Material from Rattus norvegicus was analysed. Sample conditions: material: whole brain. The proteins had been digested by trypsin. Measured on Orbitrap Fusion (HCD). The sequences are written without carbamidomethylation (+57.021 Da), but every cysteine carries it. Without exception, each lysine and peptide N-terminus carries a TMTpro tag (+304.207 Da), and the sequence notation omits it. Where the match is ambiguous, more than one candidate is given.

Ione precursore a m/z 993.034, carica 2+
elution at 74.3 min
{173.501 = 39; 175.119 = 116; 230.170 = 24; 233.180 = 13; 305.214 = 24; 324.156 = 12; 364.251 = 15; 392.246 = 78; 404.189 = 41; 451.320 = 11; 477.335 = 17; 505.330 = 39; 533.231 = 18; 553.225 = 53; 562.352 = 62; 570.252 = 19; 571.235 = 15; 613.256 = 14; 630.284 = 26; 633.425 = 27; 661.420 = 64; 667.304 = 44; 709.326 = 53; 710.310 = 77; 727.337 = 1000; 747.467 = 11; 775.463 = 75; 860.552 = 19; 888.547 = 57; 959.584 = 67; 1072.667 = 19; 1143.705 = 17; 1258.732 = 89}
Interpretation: SLGVNLALADPPENDR
Confidence: high, 99%
Next best: none
Modifications: only the fixed ones | Monoisotopic mass: 1984.0550 Da | Backbone bonds with an ion: 14 of 15 | Neutral mass: 1984.053 Da | Residues the ladder does not order: N14-D15
Marked peaks:
{173.501 = 39 [unassigned]; 175.119 = 116 [y1]; 230.170 = 24 [unassigned]; 233.180 = 13 [unassigned]; 305.214 = 24 [cleaved tag]; 324.156 = 12 [int. PPE]; 364.251 = 15 [a1]; 392.246 = 78 [b1]; 404.189 = 41 [y3]; 451.320 = 11 [unassigned]; 477.335 = 17 [a2]; 505.330 = 39 [b2]; 533.231 = 18 [y4]; 553.225 = 53 [int. PPEND]; 562.352 = 62 [b3]; 570.252 = 19 [unassigned]; 571.235 = 15 [unassigned]; 613.256 = 14 [y5-NH3]; 630.284 = 26 [y5]; 633.425 = 27 [a4]; 661.420 = 64 [b4]; 667.304 = 44 [unassigned]; 709.326 = 53 [y6-H2O]; 710.310 = 77 [y6-NH3]; 727.337 = 1000 [y6]; 747.467 = 11 [a5]; 775.463 = 75 [b5]; 860.552 = 19 [a6]; 888.547 = 57 [b6]; 959.584 = 67 [b7]; 1072.667 = 19 [b8]; 1143.705 = 17 [b9]; 1258.732 = 89 [b10]}